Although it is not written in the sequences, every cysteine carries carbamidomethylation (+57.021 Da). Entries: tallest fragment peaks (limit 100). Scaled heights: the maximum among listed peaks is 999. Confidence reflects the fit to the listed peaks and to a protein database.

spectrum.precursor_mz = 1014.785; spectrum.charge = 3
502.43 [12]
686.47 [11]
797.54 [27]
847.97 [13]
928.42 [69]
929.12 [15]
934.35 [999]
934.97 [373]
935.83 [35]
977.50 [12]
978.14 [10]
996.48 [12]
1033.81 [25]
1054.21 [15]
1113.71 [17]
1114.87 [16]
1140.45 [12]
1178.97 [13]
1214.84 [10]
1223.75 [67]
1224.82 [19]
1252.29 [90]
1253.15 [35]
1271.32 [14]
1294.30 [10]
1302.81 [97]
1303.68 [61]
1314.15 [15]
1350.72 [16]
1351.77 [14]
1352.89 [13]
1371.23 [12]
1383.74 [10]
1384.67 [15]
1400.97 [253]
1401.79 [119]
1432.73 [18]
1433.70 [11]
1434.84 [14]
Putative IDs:
* IEPVTGPIESGYHEDDEEEDDLAQAQR	90%
Monoisotopic mass: 3041.3374 Da; Explained intensity: 72%; Neutral mass: 3041.333 Da
Annotation: 934.35: y25+++, 934.97: b17++, 1223.75: y21++, 1252.29: y22++, 1302.81: y23++, 1400.97: y25++

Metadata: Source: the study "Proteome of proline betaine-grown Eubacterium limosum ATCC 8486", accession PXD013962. Sampled organism(s): Eubacterium limosum. The study asks which enzymes let the human gut acetogen Eubacterium limosum demethylate proline betaine to N-methyl proline. Cells grown on defined medium with proline betaine were profiled by proteomics, and the proteomes were compared with lactate-grown cells to find the proline betaine:tetrahydrofolate methyltransferase system. Recorded for this sample: strain: ATCC 8486; material: cells; medium: defined medium with 50 mM proline betaine; treatment: growth substrate proline betaine. Digestion protease: trypsin. Which instrument? Orbitrap Fusion. MS2 resolution: low (0.5 m/z tolerance).